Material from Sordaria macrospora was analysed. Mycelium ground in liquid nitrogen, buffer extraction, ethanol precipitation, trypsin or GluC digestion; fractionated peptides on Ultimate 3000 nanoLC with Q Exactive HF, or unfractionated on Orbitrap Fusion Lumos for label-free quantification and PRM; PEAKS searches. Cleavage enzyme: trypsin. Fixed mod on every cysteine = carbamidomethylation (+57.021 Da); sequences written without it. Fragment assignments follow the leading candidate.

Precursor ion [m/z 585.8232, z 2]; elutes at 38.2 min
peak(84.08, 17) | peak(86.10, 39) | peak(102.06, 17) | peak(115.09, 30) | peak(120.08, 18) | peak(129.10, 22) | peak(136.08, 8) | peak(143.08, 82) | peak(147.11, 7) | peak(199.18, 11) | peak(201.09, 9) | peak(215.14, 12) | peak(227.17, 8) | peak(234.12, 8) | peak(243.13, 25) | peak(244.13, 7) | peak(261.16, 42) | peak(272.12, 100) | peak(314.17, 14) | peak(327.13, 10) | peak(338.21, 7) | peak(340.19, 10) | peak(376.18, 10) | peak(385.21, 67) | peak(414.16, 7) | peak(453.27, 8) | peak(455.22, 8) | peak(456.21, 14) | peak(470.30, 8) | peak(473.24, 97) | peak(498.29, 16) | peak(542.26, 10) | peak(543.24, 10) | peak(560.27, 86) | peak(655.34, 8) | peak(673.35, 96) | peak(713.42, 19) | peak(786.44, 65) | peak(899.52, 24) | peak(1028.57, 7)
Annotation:
ion	m/z
y(1) +K	147.11
y(2) +N	261.16
y(3) +D	376.18
y(4) +P	473.24
y(5) +S	560.27
y(6) +I	673.35
y(7) +I	786.44
y(8) +L	899.52
y(9) +E	1028.57
b(2) +AA	143.08
b(3) +E	272.12
b(4) +L	385.21
b(5) +I	498.29
y(1)-H2O	129.10
y(4)-H2O	455.22
y(4)-NH3	456.21
y(5)-H2O	542.26
y(5)-NH3	543.24
y(6)-H2O	655.34
a(2)	115.09
a(3)	244.13
a(5)	470.30
internal LI-CO	199.18
internal AE	201.09
internal EL-CO	215.14
internal LI	227.17
internal EL	243.13
internal AEL	314.17
internal PDN	327.13
internal SPDN	414.16
Imm-K-NH3	84.08
Imm-L/I	86.10
Imm-E	102.06
Sequence: AAELIISPDNK (confident)
Elemental formula: C51H87N13O18 | Monoisotopic mass: 1169.6292 Da | Bonds covered: 9 of 10 | From protein: Uncharacterized protein (SMACR_00848, A0A8S9A496) | Protein positions: 282-292 | Taxon: Sordaria macrospora | Measured neutral mass: 1169.632 Da